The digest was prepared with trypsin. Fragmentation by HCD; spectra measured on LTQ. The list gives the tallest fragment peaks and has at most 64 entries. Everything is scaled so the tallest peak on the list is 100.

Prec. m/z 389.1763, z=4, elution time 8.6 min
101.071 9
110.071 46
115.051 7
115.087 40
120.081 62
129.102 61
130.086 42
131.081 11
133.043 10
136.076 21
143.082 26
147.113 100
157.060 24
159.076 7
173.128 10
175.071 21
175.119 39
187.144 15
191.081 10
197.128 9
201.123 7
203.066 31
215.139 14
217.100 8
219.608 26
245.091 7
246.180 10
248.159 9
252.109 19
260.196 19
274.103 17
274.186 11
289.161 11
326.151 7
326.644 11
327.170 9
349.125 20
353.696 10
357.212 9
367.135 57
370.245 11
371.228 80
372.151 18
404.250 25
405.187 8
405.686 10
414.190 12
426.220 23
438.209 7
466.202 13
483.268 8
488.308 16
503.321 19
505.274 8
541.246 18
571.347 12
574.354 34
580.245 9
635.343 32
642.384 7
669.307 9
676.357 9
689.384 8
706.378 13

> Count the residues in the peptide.
A total of 13 residues.

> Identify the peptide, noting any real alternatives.
HNDVNFGTQDHNR, 0.99

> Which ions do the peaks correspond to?
imm Q: 101.071
imm H: 110.071
imm F: 120.081
y(1): 175.119
b(2): 252.109
y(2): 289.161
y(5)-H2O++: 326.151
y(5)-NH3++: 326.644
b(3)-H2O: 349.125
b(3): 367.135
y(7)-H2O++: 405.187
y(7)++: 414.190
y(3): 426.220
a(4): 438.209
b(4): 466.202
y(4): 541.246
b(5): 580.245
y(5): 669.307

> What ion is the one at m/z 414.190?
m/z 414.190: y(7)++, the last 7 residues (GTQDHNR), charge 2+.

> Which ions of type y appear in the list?
y1, y2, y3, y4, y5 and y7.

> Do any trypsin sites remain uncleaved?
Missed sites: 0.